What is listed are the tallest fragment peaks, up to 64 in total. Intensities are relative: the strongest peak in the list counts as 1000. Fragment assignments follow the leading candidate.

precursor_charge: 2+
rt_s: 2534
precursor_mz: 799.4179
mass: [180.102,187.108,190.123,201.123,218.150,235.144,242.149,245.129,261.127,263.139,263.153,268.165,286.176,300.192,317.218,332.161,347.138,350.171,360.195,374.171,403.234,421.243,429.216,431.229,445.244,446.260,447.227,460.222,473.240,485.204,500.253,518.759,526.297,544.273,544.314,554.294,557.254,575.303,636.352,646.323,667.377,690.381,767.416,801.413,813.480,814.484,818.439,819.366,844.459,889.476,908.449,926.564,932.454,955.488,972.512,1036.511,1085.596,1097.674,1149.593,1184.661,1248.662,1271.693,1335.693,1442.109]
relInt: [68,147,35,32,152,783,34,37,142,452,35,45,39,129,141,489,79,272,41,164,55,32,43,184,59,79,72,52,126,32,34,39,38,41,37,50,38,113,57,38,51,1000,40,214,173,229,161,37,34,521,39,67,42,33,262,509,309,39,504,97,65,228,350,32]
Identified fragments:
mz,ion
218.150,y2
317.218,y3
446.260,y4
690.381,y6
818.439,y7
889.476,y8
445.244,y8++
1036.511,y9
518.759,y9++
1149.593,y10
575.303,y10++
1248.662,y11
1335.693,y12
263.139,b2
350.171,b3
908.449,b8
201.123,y2-NH3
300.192,y3-NH3
801.413,y7-NH3
972.512,y9-CH4SO
1085.596,y10-CH4SO
1184.661,y11-CH4SO
1271.693,y12-CH4SO
245.129,b2-H2O
332.161,b3-H2O
431.229,b4-H2O
544.314,b5-H2O
844.459,b8-CH4SO
235.144,a2
767.416,prec-CH4SO++
187.108,internal VS
261.127,internal LM[+15.9949]
268.165,internal VSV-H2O
286.176,internal VSV
347.138,internal M[+15.9949]AQ
360.195,internal VLM[+15.9949]
374.171,internal PFE
447.227,internal SVLM[+15.9949]
460.222,internal LM[+15.9949]AQ
473.240,internal PFEV
544.273,internal PFEVA
Proposed peptide: YVSVLM[+15.9949]AQPFEVAK (99%)
Molecular formula: C74H116N16O21S; Precursor error: -0.6 ppm; Matched intensity: 86%; From protein: Putative mitochondrial fusion protein (CTHT_0025000, G0S5P5); Residues the ladder does not order: Y1-V2, P9-F10, A13-K14
Another precursor seems to contribute: AAVEEGILPGGGTALIK [z=2] - b3 242.149, b6 557.254, y9 813.480, y10 926.564

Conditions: Biological source: Thermochaetoides thermophila. Recorded for this sample: material: purified mitochondrial complex I. Digestion of the proteins employed trypsin. MS/MS on Orbitrap Fusion Lumos, fragmentation by HCD.